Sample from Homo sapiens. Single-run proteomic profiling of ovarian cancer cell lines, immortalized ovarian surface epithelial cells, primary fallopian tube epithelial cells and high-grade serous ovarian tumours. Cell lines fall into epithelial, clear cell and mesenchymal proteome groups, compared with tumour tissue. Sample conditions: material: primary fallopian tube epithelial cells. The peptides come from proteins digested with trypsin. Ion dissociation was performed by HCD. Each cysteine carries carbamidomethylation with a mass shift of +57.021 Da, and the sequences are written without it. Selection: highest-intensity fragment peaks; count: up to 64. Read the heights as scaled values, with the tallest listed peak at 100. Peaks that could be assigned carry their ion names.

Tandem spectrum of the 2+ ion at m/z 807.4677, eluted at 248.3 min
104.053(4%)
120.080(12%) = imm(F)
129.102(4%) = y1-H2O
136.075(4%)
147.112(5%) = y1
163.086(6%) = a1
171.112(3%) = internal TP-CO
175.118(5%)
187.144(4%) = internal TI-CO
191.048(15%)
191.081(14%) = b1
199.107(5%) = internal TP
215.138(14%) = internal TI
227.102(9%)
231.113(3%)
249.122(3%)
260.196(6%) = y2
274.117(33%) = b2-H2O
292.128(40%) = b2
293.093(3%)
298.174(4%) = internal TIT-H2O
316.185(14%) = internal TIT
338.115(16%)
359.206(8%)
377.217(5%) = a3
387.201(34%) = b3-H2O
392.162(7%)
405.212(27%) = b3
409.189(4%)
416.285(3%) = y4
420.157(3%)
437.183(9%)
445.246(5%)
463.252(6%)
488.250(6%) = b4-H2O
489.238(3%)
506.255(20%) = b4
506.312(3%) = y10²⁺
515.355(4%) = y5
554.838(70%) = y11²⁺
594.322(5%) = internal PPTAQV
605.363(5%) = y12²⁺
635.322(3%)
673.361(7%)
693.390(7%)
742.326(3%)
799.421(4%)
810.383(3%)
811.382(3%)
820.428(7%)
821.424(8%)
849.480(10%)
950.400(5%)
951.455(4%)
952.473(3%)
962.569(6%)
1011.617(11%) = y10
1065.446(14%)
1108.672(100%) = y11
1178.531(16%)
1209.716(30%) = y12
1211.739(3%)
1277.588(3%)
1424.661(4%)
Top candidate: (carb)-FTITPPTAQVVGVLK, 99%
Modified residues: carbamylation on the N-terminus
Precursor mass error: +1.2 ppm
Intensity explained: 68%
Bonds covered: 9 of 14
Protein: F-actin-capping protein subunit alpha-1 (CAPZA1, P52907)
Protein's organism: Homo sapiens
Precursor neutral mass: 1612.921 Da